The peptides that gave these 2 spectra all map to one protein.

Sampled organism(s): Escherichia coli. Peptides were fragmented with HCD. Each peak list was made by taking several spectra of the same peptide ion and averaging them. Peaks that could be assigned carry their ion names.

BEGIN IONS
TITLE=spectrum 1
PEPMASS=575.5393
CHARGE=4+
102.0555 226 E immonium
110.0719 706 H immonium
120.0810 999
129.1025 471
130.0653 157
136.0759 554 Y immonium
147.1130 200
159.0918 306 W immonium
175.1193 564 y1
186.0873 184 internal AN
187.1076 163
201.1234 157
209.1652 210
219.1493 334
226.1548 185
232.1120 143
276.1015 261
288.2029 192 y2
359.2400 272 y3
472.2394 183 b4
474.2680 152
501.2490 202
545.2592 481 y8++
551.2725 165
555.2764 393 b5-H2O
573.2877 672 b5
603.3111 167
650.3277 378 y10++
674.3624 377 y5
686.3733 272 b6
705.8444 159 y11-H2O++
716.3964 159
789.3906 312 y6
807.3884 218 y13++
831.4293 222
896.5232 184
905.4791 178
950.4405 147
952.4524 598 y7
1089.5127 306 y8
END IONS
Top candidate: KDLDTIANEPLHYDWEALR (prob. 0.99)

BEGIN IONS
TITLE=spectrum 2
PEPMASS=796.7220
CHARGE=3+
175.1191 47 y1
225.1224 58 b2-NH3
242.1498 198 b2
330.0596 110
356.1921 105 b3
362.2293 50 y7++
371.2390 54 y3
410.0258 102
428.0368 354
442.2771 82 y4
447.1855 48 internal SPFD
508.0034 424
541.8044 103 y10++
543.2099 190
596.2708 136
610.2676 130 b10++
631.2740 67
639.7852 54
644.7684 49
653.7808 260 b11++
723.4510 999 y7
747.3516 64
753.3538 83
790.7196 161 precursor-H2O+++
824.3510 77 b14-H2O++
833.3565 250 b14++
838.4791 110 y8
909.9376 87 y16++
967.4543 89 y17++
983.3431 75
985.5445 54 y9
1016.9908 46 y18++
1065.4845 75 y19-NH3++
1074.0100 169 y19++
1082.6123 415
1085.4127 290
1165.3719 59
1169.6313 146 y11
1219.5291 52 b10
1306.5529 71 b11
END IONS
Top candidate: IQNVDHC[Carbamidomethyl]NTHSPFDPAIAPVR (prob. 0.99)

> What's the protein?
Ribonucleoside-diphosphate reductase 1 subunit alpha (nrdA, P00452).

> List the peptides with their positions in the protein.
IQNVDHCNTHSPFDPAIAPVR (414-434), KDLDTIANEPLHYDWEALR (585-603).

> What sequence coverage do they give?
40 of its 761 residues (5%).